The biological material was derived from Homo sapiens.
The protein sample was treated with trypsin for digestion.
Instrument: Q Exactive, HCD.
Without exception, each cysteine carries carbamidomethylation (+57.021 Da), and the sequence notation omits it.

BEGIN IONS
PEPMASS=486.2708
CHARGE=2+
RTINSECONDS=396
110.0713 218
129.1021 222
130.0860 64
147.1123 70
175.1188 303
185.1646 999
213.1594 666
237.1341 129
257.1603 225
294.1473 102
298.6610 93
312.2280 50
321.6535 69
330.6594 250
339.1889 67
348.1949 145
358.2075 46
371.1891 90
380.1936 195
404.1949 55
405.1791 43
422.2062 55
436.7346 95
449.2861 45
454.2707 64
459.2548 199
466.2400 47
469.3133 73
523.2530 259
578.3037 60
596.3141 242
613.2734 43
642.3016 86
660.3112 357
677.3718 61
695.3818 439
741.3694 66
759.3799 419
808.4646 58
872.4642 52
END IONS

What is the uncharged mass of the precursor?
970.527 Da, from (m/z − 1.00728) × 2.

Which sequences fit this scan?
VIVHTQM(ox)K
Match confidence: 0.99

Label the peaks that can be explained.
147.1123 -> y1+, 294.1473 -> y2+, 422.2062 -> y3+, 523.2530 -> y4+, 660.3112 -> y5+, 330.6594 -> y5++, 759.3799 -> y6+, 380.1936 -> y6++, 872.4642 -> y7+, 436.7346 -> y7++, 213.1594 -> b2+, 312.2280 -> b3+, 449.2861 -> b4+, 129.1021 -> y1-H2O+, 130.0860 -> y1-NH3+, 358.2075 -> y3-CH4SO+, 404.1949 -> y3-H2O+, 405.1791 -> y3-NH3+, 459.2548 -> y4-CH4SO+, 596.3141 -> y5-CH4SO+, 642.3016 -> y5-H2O+, 298.6610 -> y5-CH4SO++, 321.6535 -> y5-H2O++, 695.3818 -> y6-CH4SO+, 741.3694 -> y6-H2O+, 348.1949 -> y6-CH4SO++, 371.1891 -> y6-H2O++, 808.4646 -> y7-CH4SO+, 185.1646 -> a2+, 454.2707 -> p-CH4SO++, 237.1341 -> internal-VH, 466.2400 -> internal-VHTQ, 110.0713 -> imm. H

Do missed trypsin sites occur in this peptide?
No missed sites.

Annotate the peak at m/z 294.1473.
m/z 294.1473 corresponds to y2+, i.e. the last 2 residues (MK), charge 1+.

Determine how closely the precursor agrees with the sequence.
m/z calculated: 486.2708. Resulting error: +0.1 ppm.